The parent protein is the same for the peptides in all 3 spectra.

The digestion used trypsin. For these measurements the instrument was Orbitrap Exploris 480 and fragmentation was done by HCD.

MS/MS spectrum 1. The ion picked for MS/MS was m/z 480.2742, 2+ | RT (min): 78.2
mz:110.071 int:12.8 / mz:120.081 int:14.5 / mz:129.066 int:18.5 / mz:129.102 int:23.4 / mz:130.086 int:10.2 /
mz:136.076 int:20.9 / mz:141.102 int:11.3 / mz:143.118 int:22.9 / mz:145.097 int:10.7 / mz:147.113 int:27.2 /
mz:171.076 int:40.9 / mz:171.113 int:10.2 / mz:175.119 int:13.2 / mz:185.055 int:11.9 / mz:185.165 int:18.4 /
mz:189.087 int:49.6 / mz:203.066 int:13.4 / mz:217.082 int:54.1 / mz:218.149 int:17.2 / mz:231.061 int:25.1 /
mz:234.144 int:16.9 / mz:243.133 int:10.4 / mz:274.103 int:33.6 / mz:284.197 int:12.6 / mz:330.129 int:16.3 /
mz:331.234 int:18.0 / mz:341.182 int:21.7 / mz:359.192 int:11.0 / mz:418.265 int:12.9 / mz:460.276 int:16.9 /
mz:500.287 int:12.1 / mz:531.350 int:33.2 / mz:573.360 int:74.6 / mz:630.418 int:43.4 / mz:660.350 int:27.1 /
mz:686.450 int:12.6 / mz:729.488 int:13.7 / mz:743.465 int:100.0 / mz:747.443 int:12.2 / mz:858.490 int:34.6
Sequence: TDGILELAK
Confidence in the match: very strong
Matched peaks: [(147.113, "y1"), (218.149, "y2"), (331.234, "y3"), (460.276, "y4"), (573.360, "y5"), (686.450, "y6"), (743.465, "y7"), (858.490, "y8"), (217.082, "b2"), (274.103, "b3"), (129.102, "y1-H2O"), (130.086, "y1-NH3"), (189.087, "a2"), (143.118, "GI-CO internal"), (171.113, "GI internal"), (243.133, "LE internal"), (284.197, "GIL internal")]
Probable second peptide in the scan: DDVVLAISK, 2+, precursor 480.28. Ions: b2 231.061, y2 234.144, b3 330.129, y4 418.265, y5 531.350, y6 630.418, y7 729.488

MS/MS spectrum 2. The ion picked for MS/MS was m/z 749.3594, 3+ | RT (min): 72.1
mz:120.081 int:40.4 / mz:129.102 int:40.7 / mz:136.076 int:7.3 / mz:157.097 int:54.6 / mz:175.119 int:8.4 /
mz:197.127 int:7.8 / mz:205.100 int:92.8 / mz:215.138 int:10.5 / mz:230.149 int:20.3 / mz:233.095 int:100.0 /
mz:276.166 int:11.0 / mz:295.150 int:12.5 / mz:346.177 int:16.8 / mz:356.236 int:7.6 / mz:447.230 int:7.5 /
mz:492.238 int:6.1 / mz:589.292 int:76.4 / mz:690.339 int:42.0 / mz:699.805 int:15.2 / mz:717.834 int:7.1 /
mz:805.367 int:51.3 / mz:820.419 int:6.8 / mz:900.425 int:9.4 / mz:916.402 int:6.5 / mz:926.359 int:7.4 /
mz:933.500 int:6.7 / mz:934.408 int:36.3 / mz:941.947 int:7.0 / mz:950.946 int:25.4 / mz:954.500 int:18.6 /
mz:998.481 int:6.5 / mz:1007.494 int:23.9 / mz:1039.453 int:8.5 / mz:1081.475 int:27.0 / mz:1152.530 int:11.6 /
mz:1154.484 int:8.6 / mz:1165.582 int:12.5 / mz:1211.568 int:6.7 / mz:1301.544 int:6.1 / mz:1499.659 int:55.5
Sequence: TMITATKPSYAFEDTPSETR
Confidence in the match: very strong
Matched peaks: [(175.119, "y1"), (276.166, "y2"), (492.238, "y4"), (589.292, "y5"), (295.150, "y5++"), (690.339, "y6"), (805.367, "y7"), (934.408, "y8"), (1081.475, "y9"), (1499.659, "y13"), (900.425, "y16++"), (950.946, "y17++"), (1007.494, "y18++"), (233.095, "b2"), (346.177, "b3"), (447.230, "b4"), (1165.582, "b11"), (916.402, "y8-H2O"), (941.947, "y17-H2O++"), (998.481, "y18-H2O++"), (205.100, "a2"), (197.127, "IT-H2O internal"), (215.138, "IT internal"), (230.149, "TK internal"), (120.081, "immonium F"), (136.076, "immonium Y")]

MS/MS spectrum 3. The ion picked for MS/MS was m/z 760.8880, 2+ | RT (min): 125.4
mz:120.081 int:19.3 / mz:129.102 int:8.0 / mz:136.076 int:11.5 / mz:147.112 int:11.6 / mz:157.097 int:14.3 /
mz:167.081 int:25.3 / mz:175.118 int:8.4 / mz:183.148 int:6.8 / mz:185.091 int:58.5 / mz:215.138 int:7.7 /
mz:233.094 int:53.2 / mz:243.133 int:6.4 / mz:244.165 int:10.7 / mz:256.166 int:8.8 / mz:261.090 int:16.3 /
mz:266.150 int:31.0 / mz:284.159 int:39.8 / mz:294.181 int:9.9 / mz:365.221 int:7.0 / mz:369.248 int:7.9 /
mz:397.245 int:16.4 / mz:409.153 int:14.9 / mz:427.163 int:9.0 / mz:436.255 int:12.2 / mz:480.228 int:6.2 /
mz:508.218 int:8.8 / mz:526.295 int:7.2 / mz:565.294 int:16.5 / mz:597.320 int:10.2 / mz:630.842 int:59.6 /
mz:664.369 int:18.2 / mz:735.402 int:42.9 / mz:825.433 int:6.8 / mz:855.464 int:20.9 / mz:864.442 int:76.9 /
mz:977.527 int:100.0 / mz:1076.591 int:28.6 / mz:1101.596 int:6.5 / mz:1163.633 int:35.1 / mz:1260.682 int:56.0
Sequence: EMPSVLEAVEAAFK
Confidence in the match: very strong
Matched peaks: [(147.112, "y1"), (294.181, "y2"), (365.221, "y3"), (436.255, "y4"), (565.294, "y5"), (664.369, "y6"), (735.402, "y7"), (864.442, "y8"), (977.527, "y9"), (1076.591, "y10"), (1163.633, "y11"), (1260.682, "y12"), (630.842, "y12++"), (261.090, "b2"), (129.102, "y1-H2O"), (427.163, "b4-H2O"), (233.094, "a2"), (157.097, "PS-CO internal"), (167.081, "PS-H2O internal"), (185.091, "PS internal"), (215.138, "LE-CO internal"), (243.133, "LE internal"), (266.150, "PSV-H2O internal"), (284.159, "PSV internal"), (397.245, "PSVL internal"), (597.320, "PSVLEA internal"), (120.081, "immonium F")]

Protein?
Uncharacterized protein (pRL80005, Q1M9K1, Rhizobium johnstonii).

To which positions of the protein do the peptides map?
TMITATKPSYAFEDTPSETR (185-204), EMPSVLEAVEAAFK (373-386), TDGILELAK (415-423).

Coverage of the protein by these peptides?
43 of the 533 residues, or 8%.